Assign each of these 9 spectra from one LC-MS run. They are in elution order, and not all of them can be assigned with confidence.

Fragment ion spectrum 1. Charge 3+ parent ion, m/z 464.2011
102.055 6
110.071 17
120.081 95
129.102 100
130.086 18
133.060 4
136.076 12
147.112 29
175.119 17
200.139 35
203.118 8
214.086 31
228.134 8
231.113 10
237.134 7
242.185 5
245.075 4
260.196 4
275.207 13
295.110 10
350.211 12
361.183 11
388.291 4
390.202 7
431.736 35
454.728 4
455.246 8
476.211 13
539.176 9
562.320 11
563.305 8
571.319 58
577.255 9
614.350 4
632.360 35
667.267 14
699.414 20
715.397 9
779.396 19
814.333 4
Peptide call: VHEGEDFTN(+0.98)ADR
Match probability: 0.90
Could also be: none found
Bond coverage: 6 of 11
Measured neutral mass: 1389.581 Da
Fragment annotation: 175.119: y1; 361.183: y3; 476.211: y4; 577.255: y5; 237.134: b2; 667.267: b6; 814.333: b7; 102.055: Imm-E; 110.071: Imm-H; 120.081: Imm-F

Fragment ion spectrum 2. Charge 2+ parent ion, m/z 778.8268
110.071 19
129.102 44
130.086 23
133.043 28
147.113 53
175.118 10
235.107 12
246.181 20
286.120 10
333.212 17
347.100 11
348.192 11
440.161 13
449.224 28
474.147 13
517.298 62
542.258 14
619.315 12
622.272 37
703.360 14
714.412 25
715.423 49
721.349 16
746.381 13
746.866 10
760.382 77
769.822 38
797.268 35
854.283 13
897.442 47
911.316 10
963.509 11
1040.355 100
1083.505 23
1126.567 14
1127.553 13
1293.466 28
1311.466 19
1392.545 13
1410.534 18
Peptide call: C(+39.99)GIC(+57.02)GEHGGEPSSVK
Match probability: 0.70
Could also be: none found
Measured neutral mass: 1555.639 Da
Fragment annotation: 147.113: y1; 246.181: y2; 333.212: y3; 517.298: y5; 703.360: y7; 760.382: y8; 897.442: y9; 449.224: y9 2+; 1083.505: y11; 542.258: y11 2+; 622.272: y12 2+; 474.147: b4; 797.268: b7; 854.283: b8; 911.316: b9; 1040.355: b10; 1311.466: b13; 1410.534: b14; 129.102: y1-H2O; 130.086: y1-NH3; 1293.466: b13-H2O; 286.120: a3; 769.822: precursor-H2O 2+; 347.100: C(+57.02)GE internal; 110.071: Imm-H; 133.043: Imm-C(cam)

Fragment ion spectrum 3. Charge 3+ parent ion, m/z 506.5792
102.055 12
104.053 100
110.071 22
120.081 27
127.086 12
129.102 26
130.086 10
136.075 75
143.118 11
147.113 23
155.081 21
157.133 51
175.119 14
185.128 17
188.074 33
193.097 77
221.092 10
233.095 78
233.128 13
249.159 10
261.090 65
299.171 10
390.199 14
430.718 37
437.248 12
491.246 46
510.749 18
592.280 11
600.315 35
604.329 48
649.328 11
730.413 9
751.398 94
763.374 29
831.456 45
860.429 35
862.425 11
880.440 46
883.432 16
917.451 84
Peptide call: GYLYHNMYTNLK at M+1
Match probability: 0.85
Could also be: none found
Bond coverage: 5 of 11
Measured neutral mass: 1516.716 Da (M+1 peak)
Fragment annotation: 147.113: y1; 883.432: y7; 510.749: y8 2+; 592.280: y9 2+; 221.092: b2; 129.102: y1-H2O; 130.086: y1-NH3; 193.097: a2; 104.053: Imm-M; 110.071: Imm-H; 136.075: Imm-Y

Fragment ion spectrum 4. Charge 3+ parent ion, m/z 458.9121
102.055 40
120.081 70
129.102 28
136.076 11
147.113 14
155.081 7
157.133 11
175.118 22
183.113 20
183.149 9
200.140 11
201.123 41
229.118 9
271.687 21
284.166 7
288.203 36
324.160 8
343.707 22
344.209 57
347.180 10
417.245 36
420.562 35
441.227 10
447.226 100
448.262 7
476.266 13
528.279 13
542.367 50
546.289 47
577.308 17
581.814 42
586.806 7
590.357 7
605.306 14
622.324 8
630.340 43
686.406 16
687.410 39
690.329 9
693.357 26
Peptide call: NPARLEFEELR at M+1
Match probability: 0.99
Could also be: none found
Bond coverage: 7 of 10
Measured neutral mass: 1373.714 Da (M+1 peak)
Fragment annotation: 175.118: y1; 288.203: y2; 417.245: y3; 546.289: y4; 693.357: y5; 347.180: y5 2+; 581.814: y9 2+; 630.340: y10 2+; 420.562: y10 3+; 528.279: y4-H2O; 102.055: Imm-E; 120.081: Imm-F

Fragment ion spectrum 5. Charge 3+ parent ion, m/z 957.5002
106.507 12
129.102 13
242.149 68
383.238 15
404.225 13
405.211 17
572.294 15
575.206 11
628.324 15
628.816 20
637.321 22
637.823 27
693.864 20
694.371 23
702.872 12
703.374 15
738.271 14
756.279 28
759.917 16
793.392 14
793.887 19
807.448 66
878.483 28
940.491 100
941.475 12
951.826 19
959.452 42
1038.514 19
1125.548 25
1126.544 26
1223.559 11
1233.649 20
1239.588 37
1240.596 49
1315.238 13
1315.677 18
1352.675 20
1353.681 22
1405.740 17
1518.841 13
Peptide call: LQYPTKVEGSSTLLLNSC(+57.02)APQAQHVK at M+1
Match probability: 0.85
Could also be: none found
Bond coverage: 10 of 25
Measured neutral mass: 2869.479 Da (M+1 peak)
Fragment annotation: 383.238: y3; 807.448: y7; 404.225: y7 2+; 878.483: y8; 1038.514: y9; 1125.548: y10; 1239.588: y11; 1352.675: y12; 242.149: b2; 405.211: b3; 702.872: b13 2+; 129.102: y1-H2O; 637.321: b12-H2O 2+; 637.823: b12-NH3 2+; 693.864: b13-H2O 2+; 1353.681: b25-NH3 2+; 694.371: b13-H2O 2+ M+1; 703.374: b13 2+ M+1; 1126.544: y10 M+1; 1240.596: y11 M+1

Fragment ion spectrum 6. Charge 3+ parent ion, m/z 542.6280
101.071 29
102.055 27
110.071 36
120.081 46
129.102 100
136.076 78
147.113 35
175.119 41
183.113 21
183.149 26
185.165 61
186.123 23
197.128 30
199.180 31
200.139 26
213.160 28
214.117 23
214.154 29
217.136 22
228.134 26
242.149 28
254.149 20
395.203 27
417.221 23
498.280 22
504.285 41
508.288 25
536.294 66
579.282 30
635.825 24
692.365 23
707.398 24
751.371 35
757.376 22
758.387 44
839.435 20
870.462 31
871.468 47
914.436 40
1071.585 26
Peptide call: QLIIDKYNELGYR at M+1
Match probability: 0.99
Could also be: none found
Bond coverage: 8 of 12
Measured neutral mass: 1624.862 Da (M+1 peak)
Fragment annotation: 175.119: y1; 395.203: y3; 508.288: y4; 751.371: y6; 914.436: y7; 579.282: y9 2+; 635.825: y10 2+; 692.365: y11 2+; 242.149: b2; 101.071: a1; 214.154: a2; 536.294: precursor-H2O 3+; 102.055: Imm-E; 136.076: Imm-Y

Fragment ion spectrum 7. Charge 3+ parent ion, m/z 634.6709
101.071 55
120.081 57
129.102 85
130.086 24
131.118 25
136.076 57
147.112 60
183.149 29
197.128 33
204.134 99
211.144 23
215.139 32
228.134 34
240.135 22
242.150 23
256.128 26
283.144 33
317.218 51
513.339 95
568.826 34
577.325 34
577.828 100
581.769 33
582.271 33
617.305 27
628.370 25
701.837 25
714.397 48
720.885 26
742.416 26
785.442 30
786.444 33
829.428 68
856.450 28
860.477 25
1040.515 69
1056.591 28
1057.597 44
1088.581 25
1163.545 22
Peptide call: IQGASQDLDIDDLKELK at M+1
Match probability: 0.85
Could also be: none found
Bond coverage: 4 of 16
Measured neutral mass: 1900.991 Da (M+1 peak)
Fragment annotation: 147.112: y1; 860.477: y7; 1088.581: y9; 242.150: b2; 129.102: y1-H2O; 130.086: y1-NH3; 101.071: Imm-Q

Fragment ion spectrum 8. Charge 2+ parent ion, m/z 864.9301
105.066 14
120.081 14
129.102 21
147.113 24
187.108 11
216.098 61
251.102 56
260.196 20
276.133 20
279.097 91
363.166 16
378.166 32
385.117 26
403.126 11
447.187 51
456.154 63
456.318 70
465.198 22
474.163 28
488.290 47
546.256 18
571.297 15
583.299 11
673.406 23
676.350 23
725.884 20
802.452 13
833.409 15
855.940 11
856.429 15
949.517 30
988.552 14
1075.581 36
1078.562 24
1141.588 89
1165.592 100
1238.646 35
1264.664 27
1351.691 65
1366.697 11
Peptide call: DYVSVSEFEGKPMLK
Match probability: 0.90
Could also be: none found
Bond coverage: 11 of 14
Measured neutral mass: 1727.846 Da
Fragment annotation: 147.113: y1; 260.196: y2; 488.290: y4; 673.406: y6; 802.452: y7; 949.517: y8; 1078.562: y9; 1165.592: y10; 583.299: y10 2+; 1264.664: y11; 1351.691: y12; 676.350: y12 2+; 725.884: y13 2+; 279.097: b2; 378.166: b3; 465.198: b4; 129.102: y1-H2O; 447.187: b4-H2O; 546.256: b5-H2O; 251.102: a2; 187.108: VS internal; 120.081: Imm-F

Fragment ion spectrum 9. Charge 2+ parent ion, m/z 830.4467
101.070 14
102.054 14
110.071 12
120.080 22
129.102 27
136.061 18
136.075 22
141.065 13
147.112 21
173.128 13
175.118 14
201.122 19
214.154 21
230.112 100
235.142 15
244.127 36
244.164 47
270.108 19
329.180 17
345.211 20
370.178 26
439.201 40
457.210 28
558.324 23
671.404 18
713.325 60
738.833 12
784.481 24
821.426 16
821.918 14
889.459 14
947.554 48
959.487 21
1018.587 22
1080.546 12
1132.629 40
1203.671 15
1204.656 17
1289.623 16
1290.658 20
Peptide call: C(+39.99)LLSANAYLLNVTPK
Match probability: 0.70
Could also be: none found
Measured neutral mass: 1658.879 Da
Fragment annotation: 147.112: y1; 244.164: y2; 345.211: y3; 558.324: y5; 671.404: y6; 784.481: y7; 947.554: y8; 1018.587: y9; 1132.629: y10; 1203.671: y11; 370.178: b3; 457.210: b4; 713.325: b7; 129.102: y1-H2O; 439.201: b4-H2O; 821.426: precursor-H2O 2+; 821.918: precursor-NH3 2+; 173.128: LS-CO internal; 201.122: LS internal; 136.075: Imm-Y

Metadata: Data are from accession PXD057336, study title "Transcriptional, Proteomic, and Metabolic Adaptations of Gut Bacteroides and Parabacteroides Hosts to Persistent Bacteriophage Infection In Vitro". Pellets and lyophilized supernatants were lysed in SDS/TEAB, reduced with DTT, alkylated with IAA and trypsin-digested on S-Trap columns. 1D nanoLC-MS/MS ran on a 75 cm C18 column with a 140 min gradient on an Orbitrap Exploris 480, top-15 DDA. The proteins were cleaved with trypsin. Fragment spectra were generated by HCD and measured on Orbitrap Exploris 480.